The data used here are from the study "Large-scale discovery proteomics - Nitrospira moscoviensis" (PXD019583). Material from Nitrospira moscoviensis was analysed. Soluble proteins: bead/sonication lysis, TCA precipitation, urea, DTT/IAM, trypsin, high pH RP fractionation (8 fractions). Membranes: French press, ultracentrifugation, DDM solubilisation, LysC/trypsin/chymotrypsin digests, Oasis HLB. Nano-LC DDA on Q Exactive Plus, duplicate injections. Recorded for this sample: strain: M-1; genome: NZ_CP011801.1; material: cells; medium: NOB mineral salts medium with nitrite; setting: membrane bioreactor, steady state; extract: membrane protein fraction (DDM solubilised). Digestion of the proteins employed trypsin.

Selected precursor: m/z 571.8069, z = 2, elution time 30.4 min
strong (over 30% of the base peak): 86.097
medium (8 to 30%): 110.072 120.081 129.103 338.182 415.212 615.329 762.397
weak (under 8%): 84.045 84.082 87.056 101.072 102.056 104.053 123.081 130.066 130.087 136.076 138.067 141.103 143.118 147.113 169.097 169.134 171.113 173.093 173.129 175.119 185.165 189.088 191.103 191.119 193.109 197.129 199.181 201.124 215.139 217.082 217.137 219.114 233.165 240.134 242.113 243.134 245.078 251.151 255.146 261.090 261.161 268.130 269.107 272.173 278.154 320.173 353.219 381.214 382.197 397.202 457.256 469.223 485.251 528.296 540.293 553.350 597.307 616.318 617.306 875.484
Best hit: (-17.03)-QGVLFSLHMK (prob. 99%)
Modified residues: cyclisation to pyroglutamate on the N-terminus
Elemental formula: C53H83N13O13S
Share of listed intensity explained: 79%
Bond coverage: 7 of 9
Source protein: Isocitrate dehydrogenase [NADP] (idh, A0A0K2G8E9)
Residues: 247-256
Taxon: Nitrospira moscoviensis
Measured neutral mass: 1141.599 Da
Order not fixed by the main ion series: Q1-V3
Identified fragments:
* 84.045 = a1
* 84.082 = immonium K-NH3
* 86.097 = immonium L/I
* 101.072 = immonium Q
* 104.053 = immonium M
* 110.072 = immonium H
* 120.081 = immonium F
* 129.103 = y1-H2O
* 130.087 = y1-NH3
* 147.113 = y1
* 173.129 = internal SL-CO
* 201.124 = internal SL
* 233.165 = internal LF-CO
* 240.134 = a3
* 251.151 = internal LH
* 261.161 = internal LF
* 268.130 = b3
* 269.107 = internal HM
* 278.154 = y2
* 320.173 = internal SLH-H2O
* 338.182 = internal SLH
* 353.219 = a4
* 381.214 = b4
* 397.202 = y3-H2O
* 415.212 = y3
* 469.223 = internal SLHM
* 485.251 = internal FSLH
* 528.296 = y4
* 597.307 = b6-H2O
* 615.329 = y5
* 762.397 = y6
* 875.484 = y7